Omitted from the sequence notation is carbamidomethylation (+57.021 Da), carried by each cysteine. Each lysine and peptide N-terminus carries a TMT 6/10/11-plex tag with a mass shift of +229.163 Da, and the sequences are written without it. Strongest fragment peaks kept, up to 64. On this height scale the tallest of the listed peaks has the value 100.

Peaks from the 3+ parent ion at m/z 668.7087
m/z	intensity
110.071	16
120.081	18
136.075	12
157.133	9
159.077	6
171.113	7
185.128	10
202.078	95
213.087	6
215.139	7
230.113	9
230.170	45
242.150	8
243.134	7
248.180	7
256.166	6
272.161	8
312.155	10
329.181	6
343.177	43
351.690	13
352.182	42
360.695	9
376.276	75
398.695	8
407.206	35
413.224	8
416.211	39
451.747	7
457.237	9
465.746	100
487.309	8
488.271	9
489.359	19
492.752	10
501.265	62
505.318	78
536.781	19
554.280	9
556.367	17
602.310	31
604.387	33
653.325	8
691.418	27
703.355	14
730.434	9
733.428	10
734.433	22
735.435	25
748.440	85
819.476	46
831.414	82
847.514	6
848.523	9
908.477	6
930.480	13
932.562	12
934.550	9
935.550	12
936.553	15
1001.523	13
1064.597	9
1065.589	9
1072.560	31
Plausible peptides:
#1 GNSNTQVAALAGSVEK (99%)
Modified residues: only the fixed ones | Formula: C79[13C]8H148N22[15N]2O29 | Theoretical neutral mass: 2003.1053 Da | Precursor mass error: -0.5 ppm | Explained intensity: 44% | Cleavages seen: 13 of 15 | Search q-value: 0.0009 | Stretches of unproven order: G1-S3
Matched peaks: 748.440 is y5, 831.414 is b6, 505.318 is y2, 376.276 is y1, 819.476 is y6, 230.170 is cleaved tag, 604.387 is y3, 1072.560 is b9, 602.310 is b4, 691.418 is y4, 703.355 is b5, 1001.523 is b8, 930.480 is b7, 932.562 is y7, 730.434 is y5-H2O, 488.271 is b3, 487.309 is y2-H2O, 242.150 is internal VAA, 256.166 is internal AAL, 329.181 is internal TQV

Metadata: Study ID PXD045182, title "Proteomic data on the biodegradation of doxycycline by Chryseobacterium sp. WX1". Origin (species): Chryseobacterium sp. P567. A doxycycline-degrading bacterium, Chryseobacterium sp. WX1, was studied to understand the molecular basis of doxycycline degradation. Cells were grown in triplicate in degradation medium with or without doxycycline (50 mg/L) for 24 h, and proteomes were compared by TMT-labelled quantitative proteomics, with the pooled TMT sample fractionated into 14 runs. Conditions of this sample: strain: WX1; material: cells; time: 24 h; medium: doxycycline degradation medium. Enzyme: trypsin. Spectra were acquired by HCD fragmentation; the instrument was Orbitrap Exploris 480.